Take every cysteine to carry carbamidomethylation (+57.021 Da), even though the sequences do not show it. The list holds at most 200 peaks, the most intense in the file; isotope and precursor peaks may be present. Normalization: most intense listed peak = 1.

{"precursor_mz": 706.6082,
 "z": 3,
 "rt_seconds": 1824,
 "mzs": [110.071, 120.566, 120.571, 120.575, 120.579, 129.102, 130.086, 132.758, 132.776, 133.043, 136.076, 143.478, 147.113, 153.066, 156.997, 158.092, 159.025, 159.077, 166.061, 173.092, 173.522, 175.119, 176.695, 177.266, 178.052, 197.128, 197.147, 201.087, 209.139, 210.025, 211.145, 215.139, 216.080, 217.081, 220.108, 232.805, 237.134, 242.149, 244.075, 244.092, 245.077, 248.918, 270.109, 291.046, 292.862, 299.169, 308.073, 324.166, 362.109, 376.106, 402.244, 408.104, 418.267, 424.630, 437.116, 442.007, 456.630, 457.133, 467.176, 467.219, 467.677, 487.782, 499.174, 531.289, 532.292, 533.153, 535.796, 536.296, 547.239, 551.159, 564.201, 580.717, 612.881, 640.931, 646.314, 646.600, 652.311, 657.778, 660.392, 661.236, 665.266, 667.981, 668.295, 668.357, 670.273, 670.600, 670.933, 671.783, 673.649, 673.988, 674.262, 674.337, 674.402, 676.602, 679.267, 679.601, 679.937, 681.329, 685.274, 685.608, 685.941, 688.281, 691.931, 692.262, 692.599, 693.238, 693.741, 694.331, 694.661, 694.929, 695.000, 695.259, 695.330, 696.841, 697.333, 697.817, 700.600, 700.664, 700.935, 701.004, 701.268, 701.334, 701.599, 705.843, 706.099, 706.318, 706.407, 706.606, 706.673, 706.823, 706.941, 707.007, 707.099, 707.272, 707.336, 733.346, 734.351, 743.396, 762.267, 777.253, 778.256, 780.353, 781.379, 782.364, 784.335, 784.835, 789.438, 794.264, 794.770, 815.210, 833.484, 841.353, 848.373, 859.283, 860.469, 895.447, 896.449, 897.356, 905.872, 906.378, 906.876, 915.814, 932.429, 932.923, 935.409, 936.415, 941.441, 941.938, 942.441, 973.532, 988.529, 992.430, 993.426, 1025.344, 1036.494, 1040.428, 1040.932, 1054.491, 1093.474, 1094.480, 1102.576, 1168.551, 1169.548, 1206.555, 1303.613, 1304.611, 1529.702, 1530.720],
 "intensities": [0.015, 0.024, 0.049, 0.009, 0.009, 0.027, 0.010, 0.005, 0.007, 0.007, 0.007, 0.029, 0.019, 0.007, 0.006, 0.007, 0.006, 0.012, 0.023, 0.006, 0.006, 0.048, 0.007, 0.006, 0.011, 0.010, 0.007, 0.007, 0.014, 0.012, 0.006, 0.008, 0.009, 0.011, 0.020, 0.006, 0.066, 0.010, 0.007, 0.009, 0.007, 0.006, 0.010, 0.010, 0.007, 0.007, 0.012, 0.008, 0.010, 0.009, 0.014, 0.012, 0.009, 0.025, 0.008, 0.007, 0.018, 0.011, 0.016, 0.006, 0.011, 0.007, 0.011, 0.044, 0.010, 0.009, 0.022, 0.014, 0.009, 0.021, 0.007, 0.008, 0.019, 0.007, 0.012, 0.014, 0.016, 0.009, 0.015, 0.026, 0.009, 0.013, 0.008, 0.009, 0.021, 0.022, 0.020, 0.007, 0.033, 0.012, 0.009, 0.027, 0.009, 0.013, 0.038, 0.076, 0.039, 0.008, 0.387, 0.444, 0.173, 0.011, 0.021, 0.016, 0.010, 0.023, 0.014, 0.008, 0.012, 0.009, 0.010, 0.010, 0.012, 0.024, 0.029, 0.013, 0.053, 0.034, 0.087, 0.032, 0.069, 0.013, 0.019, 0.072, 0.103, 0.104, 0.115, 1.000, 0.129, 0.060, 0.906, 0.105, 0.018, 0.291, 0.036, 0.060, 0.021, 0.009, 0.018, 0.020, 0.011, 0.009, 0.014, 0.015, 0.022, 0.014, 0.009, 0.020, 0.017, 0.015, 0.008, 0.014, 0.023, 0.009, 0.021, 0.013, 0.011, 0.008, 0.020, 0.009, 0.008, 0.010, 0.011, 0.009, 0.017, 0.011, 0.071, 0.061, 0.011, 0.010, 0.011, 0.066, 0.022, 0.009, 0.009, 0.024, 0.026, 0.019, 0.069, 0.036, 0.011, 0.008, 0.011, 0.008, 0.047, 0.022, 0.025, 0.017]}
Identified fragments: 175.119 is y1 | 402.244 is y3 | 531.289 is y4 | 646.314 is y5 | 733.346 is y6 | 848.373 is y7 | 935.409 is y8 | 992.430 is y9 | 1093.474 is y10 | 547.239 is y10++ | 1206.555 is y11 | 1303.613 is y12 | 652.311 is y12++ | 784.335 is y14++ | 841.353 is y15++ | 905.872 is y16++ | 308.073 is b2 | 437.116 is b3 | 551.159 is b4 | 815.210 is b6 | 1025.344 is b8 | 158.092 is y1-NH3 | 897.356 is y16-NH3++ | 244.075 is b2-CH4SO | 533.153 is b4-H2O | 133.043 is a1 | 685.274 is prec-CH4SO+++ | 700.600 is prec-H2O+++ | 700.935 is prec-NH3+++ | 706.606 is prec+++ | 532.292 is y4 13C | 685.608 is prec-CH4SO+++ 13C | 685.941 is prec-CH4SO+++ 13C2 | 701.268 is prec-NH3+++ 13C | 701.599 is prec-NH3+++ 13C2 | 706.941 is prec+++ 13C | 707.272 is prec+++ 13C2 | 734.351 is y6 13C | 784.835 is y14++ 13C | 906.378 is y16++ 13C | 906.876 is y16++ 13C2 | 936.415 is y8 13C | 993.426 is y9 13C | 1094.480 is y10 13C | 1304.611 is y12 13C
Sequence: CM[Oxidation]ENPEPITGSDSDENLR and a calcium ion in place of two protons (+37.947 Da), position not fixed by the fragments
Posterior probability: 0.90
Could also be: -
From protein: Condensin complex subunit dpy-26 (dpy-26, G5EGE9) | Position in protein: 900-917 | Organism: Caenorhabditis elegans | Observed mass: 2116.803 Da

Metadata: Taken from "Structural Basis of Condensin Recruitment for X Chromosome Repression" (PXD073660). The biological source of the sample is Caenorhabditis elegans. The sample: treatment: BS3 cross-linking; dose: 0.5 mM BS3; extract: in-gel trypsin digest of cross-linked bands. Proteins were cut into peptides with trypsin. MS instrument: Orbitrap Ascend.